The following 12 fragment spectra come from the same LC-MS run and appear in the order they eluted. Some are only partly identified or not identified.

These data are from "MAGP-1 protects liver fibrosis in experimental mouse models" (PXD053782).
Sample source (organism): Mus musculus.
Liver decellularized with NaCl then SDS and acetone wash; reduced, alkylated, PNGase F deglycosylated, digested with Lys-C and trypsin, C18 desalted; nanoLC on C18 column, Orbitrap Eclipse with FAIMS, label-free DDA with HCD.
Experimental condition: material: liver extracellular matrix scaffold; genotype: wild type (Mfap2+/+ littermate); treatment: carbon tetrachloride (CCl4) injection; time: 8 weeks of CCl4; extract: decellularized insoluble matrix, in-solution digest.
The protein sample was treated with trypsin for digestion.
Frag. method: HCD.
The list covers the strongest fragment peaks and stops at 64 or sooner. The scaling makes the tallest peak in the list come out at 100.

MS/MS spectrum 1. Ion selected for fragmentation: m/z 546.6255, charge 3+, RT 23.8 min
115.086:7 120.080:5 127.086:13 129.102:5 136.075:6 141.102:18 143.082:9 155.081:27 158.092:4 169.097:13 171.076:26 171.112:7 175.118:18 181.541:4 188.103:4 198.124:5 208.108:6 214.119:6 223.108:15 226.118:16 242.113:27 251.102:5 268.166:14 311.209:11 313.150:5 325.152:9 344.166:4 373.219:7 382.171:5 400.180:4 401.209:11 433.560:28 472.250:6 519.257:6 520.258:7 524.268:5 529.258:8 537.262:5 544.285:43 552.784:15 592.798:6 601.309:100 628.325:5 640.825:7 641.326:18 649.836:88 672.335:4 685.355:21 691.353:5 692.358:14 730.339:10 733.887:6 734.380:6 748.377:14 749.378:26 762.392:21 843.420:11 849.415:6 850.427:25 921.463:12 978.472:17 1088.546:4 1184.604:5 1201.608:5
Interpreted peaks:
- 175.12: y1 +R
- 373.22: y3 +PT
- 524.27: y9^2+
- 552.78: y10^2+ +G
- 1201.61: y11 +P
- 601.31: y11^2+
- 649.84: y12^2+ +P
- 685.36: y13^2+ +A
- 733.89: y14^2+ +P
- 762.39: y15^2+ +G
- 171.11: b2 +IG
- 268.17: b3 +P
- 158.09: y1-NH3
- 672.34: y5-NH3
- 472.25: y8-NH3^2+
- 592.80: y11-NH3^2+
- 640.83: y12-H2O^2+
- 641.33: y12-NH3^2+
- 127.09: int GP-CO
- 141.10: int PA-CO
- 155.08: int GP
- 169.10: int PA
- 226.12: int GPA
- 242.11: int PGS
- 313.15: int PGSA
Possible sequences: {"IGPAPPGSATVC[Carbamidomethyl]RPTR as its M+1 isotope": "very strong, 99%"}
Chemical formula: C69H117N23O21S
Cleavages seen: 9 of 15

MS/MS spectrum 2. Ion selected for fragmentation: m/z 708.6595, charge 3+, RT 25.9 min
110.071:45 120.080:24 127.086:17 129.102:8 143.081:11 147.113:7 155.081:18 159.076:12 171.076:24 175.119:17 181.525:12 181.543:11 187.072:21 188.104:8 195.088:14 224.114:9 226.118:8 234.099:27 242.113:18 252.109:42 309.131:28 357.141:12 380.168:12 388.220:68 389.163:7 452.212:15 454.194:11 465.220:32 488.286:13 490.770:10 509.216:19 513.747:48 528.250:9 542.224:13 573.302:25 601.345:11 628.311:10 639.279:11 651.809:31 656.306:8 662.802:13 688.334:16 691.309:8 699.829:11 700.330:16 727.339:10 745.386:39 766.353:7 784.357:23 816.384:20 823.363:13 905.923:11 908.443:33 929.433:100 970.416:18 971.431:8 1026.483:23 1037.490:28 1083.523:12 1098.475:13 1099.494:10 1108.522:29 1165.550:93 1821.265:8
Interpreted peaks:
- 147.11: y1 +K
- 388.22: y4 +P[Oxidation]GA
- 573.30: y6 +GQ
- 688.33: y7 +D
- 816.38: y9 +GA
- 929.43: y10 +P[Oxidation]
- 465.22: y10^2+
- 1026.48: y11 +P
- 513.75: y11^2+
- 1083.52: y12 +G
- 187.07: b2 +GE
- 823.36: b10
- 970.42: b11 +F
- 1098.48: b13 +AG
- 129.10: y1-H2O
- 159.08: a2
- 226.12: int GPA
- 242.11: int AGP[Oxidation]
- 357.14: int P[Oxidation]GAD
- 452.21: int P[Oxidation]P[Oxidation]GPA
- 454.19: int PP[Oxidation]GAD
- 542.22: int P[Oxidation]GADGQ
- 120.08: imm(F)
Possible sequences: {"GEAGP[Oxidation]P[Oxidation]GPAGFAGPP[Oxidation]GADGQP[Oxidation]GAK": "very weak, 20%", "GEAGPP[Oxidation]GP[Oxidation]AGFAGPP[Oxidation]GADGQP[Oxidation]GAK": "very weak, 20%"}
Positional isomers that this scan does not fully resolve.

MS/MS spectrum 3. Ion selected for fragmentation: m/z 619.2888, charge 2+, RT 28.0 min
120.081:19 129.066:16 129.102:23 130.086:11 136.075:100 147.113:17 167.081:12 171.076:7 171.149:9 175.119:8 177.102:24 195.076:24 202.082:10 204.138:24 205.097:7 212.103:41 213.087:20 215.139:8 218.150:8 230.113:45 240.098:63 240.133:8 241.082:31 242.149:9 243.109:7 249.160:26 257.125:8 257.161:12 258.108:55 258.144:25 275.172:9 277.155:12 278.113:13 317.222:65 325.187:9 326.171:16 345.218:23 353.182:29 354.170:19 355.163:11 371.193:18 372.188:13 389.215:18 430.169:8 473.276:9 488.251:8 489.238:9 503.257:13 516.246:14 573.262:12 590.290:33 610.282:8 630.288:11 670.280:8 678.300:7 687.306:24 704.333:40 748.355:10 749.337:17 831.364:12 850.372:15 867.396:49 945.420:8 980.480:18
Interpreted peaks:
- 147.11: y1 +K
- 218.15: y2 +A
- 678.30: y6
- 749.34: y7 +A
- 205.10: b2 +GF
- 489.24: b5 +GNI
- 129.10: y1-H2O
- 130.09: y1-NH3
- 177.10: a2
- 610.28: precursor-H2O^2+
- 120.08: imm(F)
Possible sequences: {"GFGNIATN[Deamidated]EDAK": "weak, 55%"}

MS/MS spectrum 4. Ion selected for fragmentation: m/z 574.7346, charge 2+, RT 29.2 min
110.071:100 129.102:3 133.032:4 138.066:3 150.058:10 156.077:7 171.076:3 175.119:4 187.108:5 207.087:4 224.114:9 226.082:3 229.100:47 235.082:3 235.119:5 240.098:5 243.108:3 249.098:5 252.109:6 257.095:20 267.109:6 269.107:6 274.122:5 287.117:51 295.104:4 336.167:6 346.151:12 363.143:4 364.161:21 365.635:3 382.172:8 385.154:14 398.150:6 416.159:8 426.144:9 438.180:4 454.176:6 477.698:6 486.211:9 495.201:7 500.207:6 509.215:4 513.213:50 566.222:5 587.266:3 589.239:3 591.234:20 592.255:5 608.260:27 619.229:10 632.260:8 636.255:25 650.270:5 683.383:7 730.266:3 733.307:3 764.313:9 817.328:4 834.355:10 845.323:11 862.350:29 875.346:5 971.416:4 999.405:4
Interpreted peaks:
- 150.06: y1 +M
- 287.12: y2 +H
- 416.16: y3 +E
- 513.21: y4 +P
- 650.27: y5 +H
- 764.31: y6 +N
- 875.35: y7 +Q[Ammonia-loss]
- 438.18: y7^2+
- 274.12: b2 +C[Carbamidomethyl]L
- 385.15: b3 +Q[Ammonia-loss]
- 636.26: b5 +NH
- 733.31: b6 +P
- 862.35: b7 +E
- 999.41: b8 +H
- 500.21: b8^2+
- 269.11: y2-H2O
- 398.15: y3-H2O
- 495.20: y4-H2O
- 632.26: y5-H2O
- 619.23: b5-NH3
- 845.32: b7-NH3
- 608.26: a5
- 834.36: a7
- 971.42: a8
- 566.22: precursor-NH3^2+
- 224.11: int NH-CO
- 226.08: int Q[Ammonia-loss]N
- 235.12: int HP
- 249.10: int EH-H2O
- 252.11: int NH
- 267.11: int EH
- 346.15: int HPE-H2O
- 363.14: int Q[Ammonia-loss]NH
- 364.16: int HPE
- 110.07: imm(H)
Possible sequences: {"C[Carbamidomethyl]LQ[Ammonia-loss]NHPEHM": "moderate, 70%"}

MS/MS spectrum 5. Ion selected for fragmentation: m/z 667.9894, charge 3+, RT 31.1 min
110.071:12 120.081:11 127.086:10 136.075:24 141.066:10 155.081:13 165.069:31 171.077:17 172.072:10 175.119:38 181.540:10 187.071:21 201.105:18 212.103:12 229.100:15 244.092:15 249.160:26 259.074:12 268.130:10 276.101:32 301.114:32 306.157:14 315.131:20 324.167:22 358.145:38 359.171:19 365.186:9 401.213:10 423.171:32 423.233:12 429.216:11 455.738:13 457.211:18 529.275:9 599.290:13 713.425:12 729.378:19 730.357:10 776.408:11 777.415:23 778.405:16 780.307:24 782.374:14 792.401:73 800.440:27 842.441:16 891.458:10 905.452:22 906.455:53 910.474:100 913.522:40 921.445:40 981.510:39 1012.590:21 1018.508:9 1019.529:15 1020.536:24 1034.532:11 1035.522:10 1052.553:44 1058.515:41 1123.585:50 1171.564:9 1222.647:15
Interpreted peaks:
- 910.47: y9
- 455.74: y9^2+
- 981.51: y10 +A
- 1052.55: y11 +A
- 1123.59: y12 +A
- 1222.65: y13 +V
- 276.10: b2 +M[Oxidation]Q
- 423.17: b3 +F
- 780.31: b6 +PME
- 1035.52: y11-NH3
- 212.10: b2-CH4SO
- 259.07: b2-NH3
- 359.17: b3-CH4SO
- 268.13: int P[Oxidation]GP
- 358.15: int PME
- 457.21: int PMEV
- 599.29: int PMEVAA
- 120.08: imm(F)
Possible sequences: {"M[Oxidation]QFPMEVAAAP[Oxidation]GRP[Oxidation]GPP[Oxidation]GK": "very weak, 30%"}

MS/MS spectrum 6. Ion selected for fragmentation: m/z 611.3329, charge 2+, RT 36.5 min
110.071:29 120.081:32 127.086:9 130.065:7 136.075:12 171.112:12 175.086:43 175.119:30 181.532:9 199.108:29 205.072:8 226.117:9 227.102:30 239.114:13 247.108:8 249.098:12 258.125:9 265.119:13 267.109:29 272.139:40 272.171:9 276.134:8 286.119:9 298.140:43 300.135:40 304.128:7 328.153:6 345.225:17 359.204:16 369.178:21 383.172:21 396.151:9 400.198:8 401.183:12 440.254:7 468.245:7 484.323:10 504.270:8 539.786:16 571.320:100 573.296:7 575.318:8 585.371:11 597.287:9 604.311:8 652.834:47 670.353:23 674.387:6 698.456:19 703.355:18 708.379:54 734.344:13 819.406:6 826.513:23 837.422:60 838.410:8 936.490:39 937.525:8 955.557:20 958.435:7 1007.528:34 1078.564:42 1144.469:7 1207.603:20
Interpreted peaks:
- 175.12: y1 +R
- 484.32: y4 +PLV
- 585.37: y5 +T
- 698.46: y6 +L
- 826.51: y7 +Q
- 955.56: y8 +E
- 267.11: b2 +[Formyl]-TH
- 396.15: b3 +E
- 249.10: b2-H2O
- 239.11: a2
- 110.07: imm(H)
Possible sequences: {"[Formyl]-THEQLTPLVR": "moderate, 80%", "T[Formyl]HEQLTPLVR": "very weak, 5%"}
Positional isomers that this scan does not fully resolve.

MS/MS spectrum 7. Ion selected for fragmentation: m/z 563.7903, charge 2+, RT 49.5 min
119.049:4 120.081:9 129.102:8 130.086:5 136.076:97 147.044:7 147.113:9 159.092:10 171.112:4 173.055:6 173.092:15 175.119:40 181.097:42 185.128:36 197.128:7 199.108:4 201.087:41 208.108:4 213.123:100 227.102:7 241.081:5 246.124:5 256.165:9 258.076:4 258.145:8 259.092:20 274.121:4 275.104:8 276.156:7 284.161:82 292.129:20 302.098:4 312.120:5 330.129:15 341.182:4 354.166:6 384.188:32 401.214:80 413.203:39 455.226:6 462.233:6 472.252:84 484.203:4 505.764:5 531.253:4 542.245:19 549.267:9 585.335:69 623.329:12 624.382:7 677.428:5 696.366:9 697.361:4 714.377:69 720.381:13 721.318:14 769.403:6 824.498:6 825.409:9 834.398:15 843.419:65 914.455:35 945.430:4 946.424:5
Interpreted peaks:
- 175.12: y1 +R
- 401.21: y3 +PE
- 472.25: y4 +A
- 585.34: y5 +L
- 714.38: y6 +E
- 843.42: y7 +E
- 914.46: y8 +A
- 213.12: b2 +[Formyl]-AI
- 284.16: b3 +A
- 413.20: b4 +E
- 542.25: b5 +E
- 384.19: y3-NH3
- 455.23: y4-NH3
- 696.37: y6-H2O
- 825.41: y7-H2O
- 505.76: y9-NH3^2+
- 185.13: a2
- 256.17: a3
- 173.09: int AE-CO
- 199.11: int PE-CO
- 201.09: int AE
- 227.10: int PE
- 241.08: int EE-H2O
- 259.09: int EE
- 312.12: int AEE-H2O
- 330.13: int AEE
Possible sequences: {"[Formyl]-AIAEELAPER": "strong, 90%"}
Chemical formula: C48H79N13O18
Precursor mass error: -0.5 ppm
Cleavages seen: 7 of 9

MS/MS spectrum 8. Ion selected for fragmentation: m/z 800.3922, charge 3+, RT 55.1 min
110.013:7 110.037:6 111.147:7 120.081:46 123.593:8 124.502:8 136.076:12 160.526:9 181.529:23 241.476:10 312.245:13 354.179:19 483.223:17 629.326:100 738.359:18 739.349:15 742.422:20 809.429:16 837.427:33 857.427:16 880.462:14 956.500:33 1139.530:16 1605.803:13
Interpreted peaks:
- 629.33: y5
- 742.42: y6 +I
- 857.43: y7 +D
- 956.50: y8 +V
- 738.36: b6
- 837.43: b7 +V
- 809.43: a7
- 354.18: int PQQ
- 483.22: int PQQE
- 120.08: imm(F)
- 136.08: imm(Y)
Possible sequences: {"YRAEFAVANDTGFVDIPQQEK as its M+1 isotope": "moderate, 75%", "YRAEFAVAN[Deamidated]DTGFVDIPQQEK": "very weak, 15%"}
Either deamidation, or the instrument picked a heavier isotope.

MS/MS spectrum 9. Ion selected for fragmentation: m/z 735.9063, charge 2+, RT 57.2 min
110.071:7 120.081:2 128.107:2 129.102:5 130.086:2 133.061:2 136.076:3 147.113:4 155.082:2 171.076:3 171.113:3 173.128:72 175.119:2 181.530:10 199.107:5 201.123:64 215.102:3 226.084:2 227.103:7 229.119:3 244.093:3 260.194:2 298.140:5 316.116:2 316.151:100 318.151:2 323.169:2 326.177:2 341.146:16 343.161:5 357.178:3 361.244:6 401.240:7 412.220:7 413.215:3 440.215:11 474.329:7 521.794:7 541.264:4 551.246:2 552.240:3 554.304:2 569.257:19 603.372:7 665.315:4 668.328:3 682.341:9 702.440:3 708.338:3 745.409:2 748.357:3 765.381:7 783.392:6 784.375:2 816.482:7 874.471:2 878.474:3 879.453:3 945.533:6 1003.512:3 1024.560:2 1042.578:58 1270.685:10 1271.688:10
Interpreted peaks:
- 147.11: y1 +K
- 260.19: y2 +L
- 361.24: y3 +T
- 474.33: y4 +I
- 603.37: y5 +E
- 702.44: y6 +V
- 816.48: y7 +N
- 945.53: y8 +E
- 1042.58: y9 +P
- 521.79: y9^2+
- 1270.69: y11 +DI
- 201.12: b2 +TV
- 316.15: b3 +D
- 129.10: y1-H2O
- 130.09: y1-NH3
- 1024.56: y9-H2O
- 298.14: b3-H2O
- 173.13: a2
- 199.11: int PE-CO
- 215.10: int VD
- 226.08: int EN-H2O
- 227.10: int PE
- 229.12: int DI
- 244.09: int EN
- 341.15: int PEN
- 343.16: int ENV
- 440.22: int PENV
- 569.26: int PENVE
- 682.34: int PENVEI
- 1271.69: y11 isotope
Possible sequences: {"TVDIPENVEITLK": "very strong, 99%"}
Chemical formula: C65H111N15O23
Precursor mass error: +0.2 ppm
Cleavages seen: 11 of 12

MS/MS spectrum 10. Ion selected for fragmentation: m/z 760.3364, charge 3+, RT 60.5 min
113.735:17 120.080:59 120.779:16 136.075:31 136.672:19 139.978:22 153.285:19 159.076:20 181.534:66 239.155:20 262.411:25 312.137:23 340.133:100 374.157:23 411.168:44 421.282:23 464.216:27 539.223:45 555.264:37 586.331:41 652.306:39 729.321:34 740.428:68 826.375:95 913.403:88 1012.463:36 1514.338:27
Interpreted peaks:
- 555.26: y4
- 729.32: y6 +SS
- 826.38: y7 +P
- 913.40: y8 +S
- 1012.46: y9 +V
- 340.13: b3 +C[Pyro-carbamidomethyl]PV
- 411.17: b4 +A
- 539.22: b5 +Q
- 652.31: b6 +L
- 312.14: a3
- 120.08: imm(F)
Possible sequences: {"C[Pyro-carbamidomethyl]PVAQLEQDDQVSPSSTFC[Carbamidomethyl]K": "weak, 40%"}

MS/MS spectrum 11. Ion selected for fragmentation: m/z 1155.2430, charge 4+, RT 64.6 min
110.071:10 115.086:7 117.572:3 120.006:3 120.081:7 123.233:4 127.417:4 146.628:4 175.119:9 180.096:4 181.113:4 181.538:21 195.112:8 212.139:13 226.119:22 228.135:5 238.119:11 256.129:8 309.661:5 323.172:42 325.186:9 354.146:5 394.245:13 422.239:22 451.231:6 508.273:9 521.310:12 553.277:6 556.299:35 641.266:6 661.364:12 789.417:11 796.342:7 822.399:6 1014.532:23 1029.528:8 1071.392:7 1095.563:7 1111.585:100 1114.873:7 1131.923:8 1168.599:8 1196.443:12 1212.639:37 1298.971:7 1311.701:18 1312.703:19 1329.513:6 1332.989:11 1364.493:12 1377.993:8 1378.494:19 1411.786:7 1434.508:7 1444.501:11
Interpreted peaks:
- 175.12: y1 +R
- 661.36: y6
- 789.42: y7 +Q
- 1014.53: y9 +PQ
- 1111.59: y10 +P
- 556.30: y10^2+
- 1212.64: y11 +T
- 1311.70: y12 +V
- 354.15: b3 +C[Pyro-carbamidomethyl]IP
- 796.34: b7
- 1071.39: b9 +C[Carbamidomethyl]D
- 1329.51: b11 +EE
- 1377.99: b23^2+
- 641.27: b6-H2O
- 1434.51: b24-H2O^2+
- 195.11: int PP
- 226.12: int PQ
- 228.14: int QV
- 238.12: int PAS-H2O
- 256.13: int PAS
- 323.17: int PPQ
- 325.19: int PQV
- 422.24: int PPQV
- 451.23: int PPQQ
- 521.31: int PPQVV
- 110.07: imm(H)
- 120.08: imm(F)
- 1312.70: y12 isotope
- 1378.49: b23^2+ isotope
Possible sequences: {"C[Pyro-carbamidomethyl]IPASFHC[Carbamidomethyl]DEESDC[Carbamidomethyl]PDRSDEFGC[Carbamidomethyl]MPPQVVTPPQQSIQASR": "very weak, 35%"}

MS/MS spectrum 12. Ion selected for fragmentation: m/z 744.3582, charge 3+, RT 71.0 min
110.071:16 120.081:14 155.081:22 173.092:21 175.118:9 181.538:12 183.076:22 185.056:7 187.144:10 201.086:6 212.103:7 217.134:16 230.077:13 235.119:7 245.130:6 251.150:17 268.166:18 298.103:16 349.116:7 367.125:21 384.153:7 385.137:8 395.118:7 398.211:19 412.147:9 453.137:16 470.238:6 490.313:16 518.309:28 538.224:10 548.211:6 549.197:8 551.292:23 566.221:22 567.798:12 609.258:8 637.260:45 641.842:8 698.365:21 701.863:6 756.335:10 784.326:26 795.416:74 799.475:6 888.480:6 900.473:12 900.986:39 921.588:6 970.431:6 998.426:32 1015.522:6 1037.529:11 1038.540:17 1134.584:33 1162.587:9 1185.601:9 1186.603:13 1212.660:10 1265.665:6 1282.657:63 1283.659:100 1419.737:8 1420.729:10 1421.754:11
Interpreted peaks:
- 1037.53: y9
- 1134.58: y10 +P
- 567.80: y10^2+
- 453.14: b4
- 566.22: b5 +L
- 637.26: b6 +A
- 784.33: b7 +F
- 998.43: b9 +VD
- 548.21: b5-H2O
- 538.22: a5
- 756.34: a7
- 970.43: a9
- 110.07: imm(H)
- 120.08: imm(F)
Possible sequences: {"[Formyl]-DHGDLAFVDVPNDSSFQIVK": "weak, 40%"}